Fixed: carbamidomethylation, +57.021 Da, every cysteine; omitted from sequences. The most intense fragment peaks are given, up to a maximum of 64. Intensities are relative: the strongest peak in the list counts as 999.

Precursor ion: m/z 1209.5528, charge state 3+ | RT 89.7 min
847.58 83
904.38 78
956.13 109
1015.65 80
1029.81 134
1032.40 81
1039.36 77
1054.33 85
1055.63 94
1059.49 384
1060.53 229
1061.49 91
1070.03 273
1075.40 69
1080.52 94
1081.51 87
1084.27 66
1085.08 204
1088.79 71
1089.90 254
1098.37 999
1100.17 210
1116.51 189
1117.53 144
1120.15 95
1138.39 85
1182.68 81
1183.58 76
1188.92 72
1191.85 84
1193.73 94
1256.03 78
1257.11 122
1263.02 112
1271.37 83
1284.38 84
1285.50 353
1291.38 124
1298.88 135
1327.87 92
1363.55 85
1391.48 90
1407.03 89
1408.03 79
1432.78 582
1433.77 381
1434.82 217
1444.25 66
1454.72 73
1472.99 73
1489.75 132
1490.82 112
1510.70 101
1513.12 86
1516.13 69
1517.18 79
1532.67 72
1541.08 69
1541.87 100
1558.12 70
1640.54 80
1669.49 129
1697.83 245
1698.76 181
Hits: unidentified
Precursor neutral mass: 3625.637 Da

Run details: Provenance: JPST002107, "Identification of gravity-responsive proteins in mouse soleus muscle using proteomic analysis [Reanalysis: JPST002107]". Species sampled: Mus musculus. Sample details: strain: C57BL/6J; material: soleus muscle; treatment: hindlimb unloading. Peptides were generated by digestion with trypsin. Spectrometer: LTQ Orbitrap Elite. The fragment scans are low resolution (about ±0.5 m/z).